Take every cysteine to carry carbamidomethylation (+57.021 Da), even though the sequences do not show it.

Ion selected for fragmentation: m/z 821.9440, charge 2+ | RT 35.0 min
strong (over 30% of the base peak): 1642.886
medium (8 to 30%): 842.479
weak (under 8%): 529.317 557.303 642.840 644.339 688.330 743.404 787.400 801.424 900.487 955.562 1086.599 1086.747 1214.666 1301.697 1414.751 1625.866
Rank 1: DLISQMLVVDPEKR
Confidence: very strong, 99%
Formula: C71H123N19O23S; Calculated monoisotopic mass: 1641.8760 Da; Precursor mass error: -1.5 ppm; Intensity explained: 97%; Stretches of unproven order: D1-L2, P11-R14
Fragment matches: precursor at 1642.89, y7 at 842.48, y6 at 743.40, y8 at 955.56, y9 at 1086.60, y12 at 1414.75, y4 at 529.32, y11 at 1301.70, y10 at 1214.67, b6 at 688.33, b7 at 801.42, b8 at 900.49, y5 at 644.34, b5 at 557.30, y11-17^2+ at 642.84

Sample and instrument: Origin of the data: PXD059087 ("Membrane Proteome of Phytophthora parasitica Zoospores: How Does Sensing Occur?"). The sample originates from Phytophthora nicotianae. Sample details: material: zoospore flagella membrane fraction; time: zoospore stage; medium: V8 liquid medium, then 2% water agar for 7 days, zoospores released in water; extract: membrane-enriched (Mem-PER), SDS-PAGE gel band in-gel tryptic digest. The enzyme used for digestion was trypsin. Mass spectrometer: timsTOF Pro.